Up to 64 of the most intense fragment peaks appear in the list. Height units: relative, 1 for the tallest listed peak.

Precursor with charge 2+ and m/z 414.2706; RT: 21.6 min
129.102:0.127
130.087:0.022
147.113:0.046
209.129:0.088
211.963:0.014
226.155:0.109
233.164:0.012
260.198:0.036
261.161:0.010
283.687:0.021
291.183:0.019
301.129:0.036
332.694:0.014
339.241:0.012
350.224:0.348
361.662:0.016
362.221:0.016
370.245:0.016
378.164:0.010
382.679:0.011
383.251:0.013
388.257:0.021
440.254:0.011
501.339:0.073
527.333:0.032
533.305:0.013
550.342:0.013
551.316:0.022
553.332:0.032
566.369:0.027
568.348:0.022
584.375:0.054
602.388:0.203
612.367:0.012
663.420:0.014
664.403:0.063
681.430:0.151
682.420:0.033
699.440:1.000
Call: KPTIQLK 0.55; KPITQLK 0.45
Neutral mass: 826.527 Da
Fragment matches (top candidate):
| m/z | ion |
|---|---|
| 147.113 | y1 |
| 260.198 | y2 |
| 388.257 | y3 |
| 501.339 | y4 |
| 602.388 | y5 |
| 699.440 | y6 |
| 350.224 | y6(2+) |
| 226.155 | b2 |
| 568.348 | b5 |
| 681.430 | b6 |
| 129.102 | y1-18 |
| 130.087 | y1-17 |
| 370.245 | y3-18 |
| 584.375 | y5-18 |
| 682.420 | y6-17 |
| 209.129 | b2-17 |
| 551.316 | b5-17 |
| 663.420 | b6-18 |
| 664.403 | b6-17 |
| 440.254 | internal PTIQ |
| 553.332 | internal PTIQL |

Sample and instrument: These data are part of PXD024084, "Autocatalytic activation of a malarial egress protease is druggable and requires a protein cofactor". The biological source of the sample is Plasmodium falciparum 3D7. Sample details: material: schizonts (in human erythrocytes); extract: anti-HA immunoprecipitate, SDS-PAGE gel band; fraction: gel band A. The protease used was trypsin. Note that the data were acquired on Orbitrap Fusion Lumos with CID fragmentation.